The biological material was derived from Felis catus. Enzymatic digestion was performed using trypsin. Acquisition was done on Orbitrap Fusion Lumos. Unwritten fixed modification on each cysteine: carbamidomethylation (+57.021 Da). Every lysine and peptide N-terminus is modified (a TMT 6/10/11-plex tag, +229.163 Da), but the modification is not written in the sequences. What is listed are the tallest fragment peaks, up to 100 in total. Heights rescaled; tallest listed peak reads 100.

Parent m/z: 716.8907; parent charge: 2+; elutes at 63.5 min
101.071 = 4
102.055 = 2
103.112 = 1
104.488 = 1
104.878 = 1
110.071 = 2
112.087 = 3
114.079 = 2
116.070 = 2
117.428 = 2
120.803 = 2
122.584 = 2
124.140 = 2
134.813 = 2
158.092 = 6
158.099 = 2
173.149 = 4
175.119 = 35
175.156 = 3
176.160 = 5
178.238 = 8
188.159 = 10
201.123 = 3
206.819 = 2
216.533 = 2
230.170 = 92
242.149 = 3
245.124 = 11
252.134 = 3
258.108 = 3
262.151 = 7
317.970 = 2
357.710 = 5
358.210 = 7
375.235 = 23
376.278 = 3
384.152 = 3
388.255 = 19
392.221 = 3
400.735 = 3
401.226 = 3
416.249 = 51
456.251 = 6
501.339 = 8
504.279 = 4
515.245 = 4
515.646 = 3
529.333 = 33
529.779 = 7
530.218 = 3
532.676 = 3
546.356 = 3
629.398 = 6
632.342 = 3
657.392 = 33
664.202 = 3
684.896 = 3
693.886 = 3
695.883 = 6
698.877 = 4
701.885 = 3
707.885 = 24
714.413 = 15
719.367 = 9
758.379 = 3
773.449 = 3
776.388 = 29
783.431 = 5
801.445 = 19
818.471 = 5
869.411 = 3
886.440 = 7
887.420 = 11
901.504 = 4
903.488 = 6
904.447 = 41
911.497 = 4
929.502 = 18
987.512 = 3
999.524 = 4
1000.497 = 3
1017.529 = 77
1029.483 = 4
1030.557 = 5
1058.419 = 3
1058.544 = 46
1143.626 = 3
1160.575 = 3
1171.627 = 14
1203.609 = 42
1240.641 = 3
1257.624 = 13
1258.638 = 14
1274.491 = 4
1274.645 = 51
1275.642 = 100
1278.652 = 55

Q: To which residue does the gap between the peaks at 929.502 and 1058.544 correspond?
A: A difference of 129.042 is observed; it matches glutamate (E), residue mass 129.043.

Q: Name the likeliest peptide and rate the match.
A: WLQGSQELSR
Conf.: 99%
Close rivals: none found

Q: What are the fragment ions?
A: 101.071 is immonium Q, 102.055 is immonium E, 112.087 is immonium R-NH3, 158.092 is y1-NH3, 175.119 is y1, 201.123 is LS internal, 230.170 is tag ion, 242.149 is LQ internal, 245.124 is y2-NH3, 258.108 is QE internal, 262.151 is y2, 358.210 is y3-NH3, 375.235 is y3, 388.255 is a1, 416.249 is b1, 501.339 is a2, 504.279 is y4, 529.333 is b2, 629.398 is a3, 632.342 is y5, 657.392 is b3, 707.885 is p-H2O²⁺, 714.413 is b4, 719.367 is y6, 758.379 is y7-H2O, 773.449 is a5, 776.388 is y7, 783.431 is b5-H2O, 801.445 is b5, 886.440 is y8-H2O, 887.420 is y8-NH3, 901.504 is a6, 904.447 is y8, 911.497 is b6-H2O, 929.502 is b6, 999.524 is y9-H2O, 1000.497 is y9-NH3, 1017.529 is y9, 1030.557 is a7, 1058.544 is b7, 1171.627 is b8, 1240.641 is b9-H2O

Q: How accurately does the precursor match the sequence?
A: The calculated m/z equals 716.8909; accordingly, the error equals -0.3 ppm.

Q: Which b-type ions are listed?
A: b1, b2, b3, b4, b5, b6, b7 and b8.

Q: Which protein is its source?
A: IgA constant region (A0A291NGR8), residues 296 to 305; it is shared, with other genes numbering 21.

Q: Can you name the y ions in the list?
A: y1, y2, y3, y4, y5, y6, y7, y8 and y9.